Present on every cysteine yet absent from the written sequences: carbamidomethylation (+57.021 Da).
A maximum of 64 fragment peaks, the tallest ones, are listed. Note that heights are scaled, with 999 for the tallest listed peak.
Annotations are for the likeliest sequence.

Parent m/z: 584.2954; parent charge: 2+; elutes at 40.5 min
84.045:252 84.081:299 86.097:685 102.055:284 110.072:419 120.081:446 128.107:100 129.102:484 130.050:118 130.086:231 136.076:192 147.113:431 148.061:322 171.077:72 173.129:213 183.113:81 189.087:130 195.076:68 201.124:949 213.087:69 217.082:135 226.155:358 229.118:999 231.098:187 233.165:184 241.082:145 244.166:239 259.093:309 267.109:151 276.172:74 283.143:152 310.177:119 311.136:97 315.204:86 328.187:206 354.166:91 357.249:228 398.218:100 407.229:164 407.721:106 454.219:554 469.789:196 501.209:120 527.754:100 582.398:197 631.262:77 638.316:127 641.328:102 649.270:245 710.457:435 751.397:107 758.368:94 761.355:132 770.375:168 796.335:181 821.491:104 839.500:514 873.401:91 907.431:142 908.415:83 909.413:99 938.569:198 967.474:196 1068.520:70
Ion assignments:
  84.045 immonium E-H2O
  84.081 immonium K-NH3
  86.097 immonium L/I
  102.055 immonium E
  110.072 immonium H
  120.081 immonium F
  129.102 y1-H2O
  130.086 y1-NH3
  136.076 immonium Y
  147.113 y1
  233.165 a2
  310.177 y2
  398.218 b3
  407.229 y3
  454.219 y7++
  501.209 int HEYA
  527.754 y8++
  641.328 y5
  761.355 b6
  770.375 y6
  907.431 y7
Ranking:
  LFHEYAPYK (prob. 0.99)
Modified residues: none
Chemical formula: C58H78N12O14
Calculated mass: 1166.5760 Da
Intensity explained: 39%
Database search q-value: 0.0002
From protein: Large ribosomal subunit assembly factor BipA (typA, A0ABX6EGF6)
Precursor neutral mass: 1166.576 Da
Order not fixed by the main ion series: Y5-A6
Probable co-eluting peptide: DLVEGAPKPIK [z=2] - b2 229.118, b3 328.187, y3 357.249, y5 582.398, y7 710.457, y8 839.500, y9 938.569

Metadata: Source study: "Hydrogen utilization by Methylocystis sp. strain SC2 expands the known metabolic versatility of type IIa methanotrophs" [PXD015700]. The specimen is from Methylocystis hydrogenophila. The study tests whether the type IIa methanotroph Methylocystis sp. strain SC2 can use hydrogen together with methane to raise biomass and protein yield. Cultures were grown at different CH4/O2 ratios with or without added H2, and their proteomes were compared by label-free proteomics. Sample conditions: strain: SC2; material: cells. The protease here was trypsin. These spectra were measured on Q Exactive.